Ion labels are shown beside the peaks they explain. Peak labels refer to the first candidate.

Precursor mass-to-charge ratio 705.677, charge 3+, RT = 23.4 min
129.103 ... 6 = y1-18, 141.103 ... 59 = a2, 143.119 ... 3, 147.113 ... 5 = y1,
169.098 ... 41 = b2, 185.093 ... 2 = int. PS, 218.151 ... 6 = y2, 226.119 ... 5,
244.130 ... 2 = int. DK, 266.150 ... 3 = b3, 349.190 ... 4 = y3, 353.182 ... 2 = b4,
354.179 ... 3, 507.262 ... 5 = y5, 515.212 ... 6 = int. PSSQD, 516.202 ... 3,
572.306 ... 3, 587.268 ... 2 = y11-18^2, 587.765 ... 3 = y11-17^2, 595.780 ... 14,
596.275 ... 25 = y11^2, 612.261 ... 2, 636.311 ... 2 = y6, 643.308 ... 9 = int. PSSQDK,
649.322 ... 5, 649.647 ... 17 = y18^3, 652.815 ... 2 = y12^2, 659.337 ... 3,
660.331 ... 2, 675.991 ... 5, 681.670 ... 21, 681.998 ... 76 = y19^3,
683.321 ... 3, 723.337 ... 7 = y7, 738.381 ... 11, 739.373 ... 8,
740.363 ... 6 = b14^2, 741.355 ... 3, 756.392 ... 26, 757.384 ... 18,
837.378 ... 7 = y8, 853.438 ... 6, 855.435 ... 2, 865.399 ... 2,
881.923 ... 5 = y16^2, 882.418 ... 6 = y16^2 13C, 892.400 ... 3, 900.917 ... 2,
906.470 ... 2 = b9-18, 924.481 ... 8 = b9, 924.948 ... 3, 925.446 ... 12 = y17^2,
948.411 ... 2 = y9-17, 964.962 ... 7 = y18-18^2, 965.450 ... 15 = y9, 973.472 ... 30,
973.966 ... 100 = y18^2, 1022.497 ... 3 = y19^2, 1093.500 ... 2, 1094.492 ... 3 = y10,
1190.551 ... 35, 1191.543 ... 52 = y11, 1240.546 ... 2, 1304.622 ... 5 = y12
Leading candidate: APPSSQDKIPQ(+0.98)QNSESAMAK
Posterior probability: 90%
Other candidates: APPSSQDKIPQQ(+0.98)NSESAMAK (prob. 5%)
PTMs: deamidation on Q11
Formula: C87H143N25O34S
Explained intensity: 70%
From protein: Polyadenylate-binding protein-interacting protein 1 (PAIP1, Q9H074)
Organism: Homo sapiens
Precursor neutral mass: 2114.009 Da
Residues the ladder does not order: S5-K8, S16-A17

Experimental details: The sample under study is from Homo sapiens. The digesting enzyme was trypsin. Ion dissociation was performed by HCD.